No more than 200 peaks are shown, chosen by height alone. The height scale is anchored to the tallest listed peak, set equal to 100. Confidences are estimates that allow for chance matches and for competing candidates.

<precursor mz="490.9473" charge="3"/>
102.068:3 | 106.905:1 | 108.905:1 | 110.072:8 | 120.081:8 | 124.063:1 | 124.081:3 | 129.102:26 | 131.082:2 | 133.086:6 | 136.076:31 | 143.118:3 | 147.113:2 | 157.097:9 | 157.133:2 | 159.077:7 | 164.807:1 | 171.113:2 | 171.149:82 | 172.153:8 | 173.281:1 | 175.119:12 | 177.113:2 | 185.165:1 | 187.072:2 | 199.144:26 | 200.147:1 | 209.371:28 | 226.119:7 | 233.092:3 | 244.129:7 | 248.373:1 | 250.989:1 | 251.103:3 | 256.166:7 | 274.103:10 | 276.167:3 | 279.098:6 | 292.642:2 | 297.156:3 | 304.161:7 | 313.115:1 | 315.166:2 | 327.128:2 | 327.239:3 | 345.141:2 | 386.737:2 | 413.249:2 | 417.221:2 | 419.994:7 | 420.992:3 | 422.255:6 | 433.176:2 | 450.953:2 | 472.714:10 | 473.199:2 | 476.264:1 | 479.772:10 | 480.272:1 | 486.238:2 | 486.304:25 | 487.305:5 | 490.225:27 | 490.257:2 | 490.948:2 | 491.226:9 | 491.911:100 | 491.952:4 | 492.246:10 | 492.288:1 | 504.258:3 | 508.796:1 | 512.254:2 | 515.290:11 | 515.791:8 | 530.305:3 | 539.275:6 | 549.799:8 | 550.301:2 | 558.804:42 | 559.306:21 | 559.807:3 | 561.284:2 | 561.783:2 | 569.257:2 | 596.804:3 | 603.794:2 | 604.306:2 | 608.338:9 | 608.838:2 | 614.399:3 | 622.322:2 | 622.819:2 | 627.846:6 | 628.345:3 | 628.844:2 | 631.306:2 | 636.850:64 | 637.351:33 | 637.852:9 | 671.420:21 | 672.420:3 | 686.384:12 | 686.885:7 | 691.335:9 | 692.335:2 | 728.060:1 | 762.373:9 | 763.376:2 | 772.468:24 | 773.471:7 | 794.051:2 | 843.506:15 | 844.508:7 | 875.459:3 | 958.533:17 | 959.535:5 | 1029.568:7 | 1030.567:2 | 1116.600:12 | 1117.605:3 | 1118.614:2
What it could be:
  VVGVSADATGKPITR (99%)
Mods: none
Theoretical neutral mass: 1469.8202 Da
Error: -0.1 ppm
Bonds covered: 13 of 14
Matched peaks: 175.119 is y1+, 276.167 is y2+, 486.304 is y4+, 614.399 is y5+, 671.420 is y6+, 772.468 is y7+, 386.737 is y7++, 843.506 is y8+, 422.255 is y8++, 958.533 is y9+, 479.772 is y9++, 1029.568 is y10+, 515.290 is y10++, 1116.600 is y11+, 558.804 is y11++, 608.338 is y12++, 636.850 is y13++, 686.384 is y14++, 199.144 is b2+, 256.166 is b3+, 413.249 is y8-H2O++, 549.799 is y11-H2O++, 627.846 is y13-H2O++, 171.149 is a2+, 490.948 is precursor+++, 129.102 is internal-VG-CO, 131.082 is internal-SA-CO, 157.097 is internal-VG, 159.077 is internal-SA, 187.072 is internal-AD, 226.119 is internal-GVS-H2O, 244.129 is internal-GVS, 274.103 is internal-SAD, 315.166 is internal-GVSA, 345.141 is internal-SADA, 172.153 is a2+ isotope, 200.147 is b2+ isotope, 480.272 is y9++ isotope, 487.305 is y4+ isotope, 515.791 is y10++ isotope, 550.301 is y11-H2O++ isotope, 559.306 is y11++ isotope, 559.807 is y11++ 2nd isotope, 608.838 is y12++ isotope, 628.345 is y13-H2O++ isotope, 628.844 is y13-H2O++ 2nd isotope, 637.351 is y13++ isotope, 637.852 is y13++ 2nd isotope, 672.420 is y6+ isotope, 686.885 is y14++ isotope, 773.471 is y7+ isotope, 844.508 is y8+ isotope, 959.535 is y9+ isotope, 1030.567 is y10+ isotope, 1117.605 is y11+ isotope, 1118.614 is y11+ 2nd isotope

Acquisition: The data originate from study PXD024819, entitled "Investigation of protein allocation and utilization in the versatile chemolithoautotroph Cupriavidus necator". Sample species: Cupriavidus necator H16. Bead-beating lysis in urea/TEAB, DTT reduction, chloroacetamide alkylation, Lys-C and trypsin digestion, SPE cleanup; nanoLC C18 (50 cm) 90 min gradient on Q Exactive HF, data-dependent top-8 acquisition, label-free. Sample details: strain: H16 (DSM 428); genome: GCA_000009285.2; material: whole cells; setting: chemostat steady state; medium: minimal medium, ammonium limitation (fructose carbon source); dilution rate: 0.20 per hour. Digestion: trypsin. Fragmentation: HCD; instrument: Q Exactive HF.